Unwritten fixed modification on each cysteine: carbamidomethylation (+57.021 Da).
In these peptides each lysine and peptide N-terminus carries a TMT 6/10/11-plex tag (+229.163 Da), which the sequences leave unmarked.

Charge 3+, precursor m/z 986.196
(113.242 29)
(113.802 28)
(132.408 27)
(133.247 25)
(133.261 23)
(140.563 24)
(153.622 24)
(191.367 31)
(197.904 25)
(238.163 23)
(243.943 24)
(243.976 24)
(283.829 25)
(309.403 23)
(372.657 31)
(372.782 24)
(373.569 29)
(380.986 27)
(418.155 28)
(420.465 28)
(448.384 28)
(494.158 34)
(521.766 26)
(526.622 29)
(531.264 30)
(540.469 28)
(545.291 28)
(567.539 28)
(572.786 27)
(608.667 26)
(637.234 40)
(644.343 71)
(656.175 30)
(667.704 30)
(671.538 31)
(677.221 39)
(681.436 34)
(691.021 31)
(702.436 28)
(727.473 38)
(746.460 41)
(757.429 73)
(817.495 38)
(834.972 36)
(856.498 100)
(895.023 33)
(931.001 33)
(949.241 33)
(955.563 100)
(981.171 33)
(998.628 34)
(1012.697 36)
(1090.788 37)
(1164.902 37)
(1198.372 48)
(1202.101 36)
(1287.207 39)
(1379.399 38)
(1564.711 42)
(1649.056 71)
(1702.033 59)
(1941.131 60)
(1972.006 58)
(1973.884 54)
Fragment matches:
m/z 746.460: y(5)
m/z 817.495: y(6)
m/z 531.264: b(3)
m/z 644.343: b(4)
m/z 757.429: b(5)
m/z 856.498: b(6)
m/z 955.563: b(7)
Best match: ADDILVVPLDMVEFDTHAAAVEK
Confidence: 90%
Modified residues: only the fixed ones; Monoisotopic mass: 2955.5669 Da; Intensity explained: 19%; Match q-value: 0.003; From protein: Dehydrogenase/reductase SDR family member 7 (MGAL_10B091512, A0A8B6GR12); Protein positions: 99-121; Measured neutral mass: 2955.566 Da; Residues whose order the peaks leave open: A1-D3, P8-H17, A19-K23

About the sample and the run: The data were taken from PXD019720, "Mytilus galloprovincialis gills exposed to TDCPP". Species of origin: Mytilus galloprovincialis. Sample conditions: run type: fraction series; material: gills; mixed conditions: control, solvent control (acetone) and TDCPP 10 µg/L at 7 and 28 days; extract: high pH reversed-phase peptide fraction; fraction: fraction 4. Proteolytic enzyme: trypsin. Source instrument: LTQ Orbitrap Elite.